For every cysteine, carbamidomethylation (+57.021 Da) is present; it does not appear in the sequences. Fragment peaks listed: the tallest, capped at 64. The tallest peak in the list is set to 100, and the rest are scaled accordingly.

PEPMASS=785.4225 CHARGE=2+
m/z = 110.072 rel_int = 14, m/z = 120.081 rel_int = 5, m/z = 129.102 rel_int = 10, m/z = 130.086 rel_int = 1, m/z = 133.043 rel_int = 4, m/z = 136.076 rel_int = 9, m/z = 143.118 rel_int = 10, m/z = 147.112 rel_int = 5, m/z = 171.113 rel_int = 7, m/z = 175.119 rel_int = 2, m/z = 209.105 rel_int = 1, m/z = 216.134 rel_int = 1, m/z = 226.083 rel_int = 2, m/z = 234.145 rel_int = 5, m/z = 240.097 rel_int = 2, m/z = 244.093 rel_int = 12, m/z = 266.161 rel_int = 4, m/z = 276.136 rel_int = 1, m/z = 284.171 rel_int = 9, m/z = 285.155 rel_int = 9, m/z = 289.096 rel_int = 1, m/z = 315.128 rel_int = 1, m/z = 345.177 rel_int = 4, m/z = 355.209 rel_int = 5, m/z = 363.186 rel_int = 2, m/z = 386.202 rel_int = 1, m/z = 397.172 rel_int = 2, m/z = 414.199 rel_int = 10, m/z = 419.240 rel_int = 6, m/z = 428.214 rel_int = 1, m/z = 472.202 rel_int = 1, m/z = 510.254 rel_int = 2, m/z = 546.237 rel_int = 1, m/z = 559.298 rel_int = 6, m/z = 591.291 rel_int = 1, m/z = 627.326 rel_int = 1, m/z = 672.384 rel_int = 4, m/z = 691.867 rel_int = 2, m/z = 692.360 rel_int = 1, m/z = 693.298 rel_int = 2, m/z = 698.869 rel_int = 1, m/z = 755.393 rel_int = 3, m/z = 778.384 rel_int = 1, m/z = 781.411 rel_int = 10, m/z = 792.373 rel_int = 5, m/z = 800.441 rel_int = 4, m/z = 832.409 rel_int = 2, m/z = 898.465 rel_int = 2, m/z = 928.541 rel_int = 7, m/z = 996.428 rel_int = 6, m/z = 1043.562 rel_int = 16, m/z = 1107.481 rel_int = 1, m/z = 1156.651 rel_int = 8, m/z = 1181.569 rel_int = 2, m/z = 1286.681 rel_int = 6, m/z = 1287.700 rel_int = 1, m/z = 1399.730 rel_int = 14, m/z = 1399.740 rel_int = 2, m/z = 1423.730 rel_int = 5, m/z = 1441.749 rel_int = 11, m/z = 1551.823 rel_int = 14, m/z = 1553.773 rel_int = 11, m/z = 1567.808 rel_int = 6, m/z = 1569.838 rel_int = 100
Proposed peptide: AVNEIDKQLGFAHK
Reliability: confident
Theoretical neutral mass: 1568.8311 Da
Matched intensity: 66%
Bonds covered: 11 of 13
Measured neutral mass: 1568.830 Da
Residues the ladder does not order: A1-V2, G10-F11
Labelled peaks: {"147.11": "y1", "284.17": "y2", "355.21": "y3", "559.30": "y5", "672.38": "y6", "800.44": "y7", "928.54": "y8", "1043.56": "y9", "1156.65": "y10", "1399.73": "y12", "171.11": "b2", "285.16": "b3", "414.20": "b4", "898.47": "b8", "1286.68": "b12", "1423.73": "b13", "129.10": "y1-H2O", "130.09": "y1-NH3", "266.16": "y2-H2O", "397.17": "b4-NH3", "510.25": "b5-NH3", "143.12": "a2", "386.20": "a4", "1569.84": "p", "276.14": "internal GFA", "472.20": "internal NEID", "110.07": "Imm-H", "120.08": "Imm-F"}

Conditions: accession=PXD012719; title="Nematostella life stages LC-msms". The sample was prepared from Nematostella vectensis. Peptides were generated by digestion with trypsin. Recorded on Q Exactive. Fragment peaks have been charge-reduced to 1+ wherever their charge could be determined.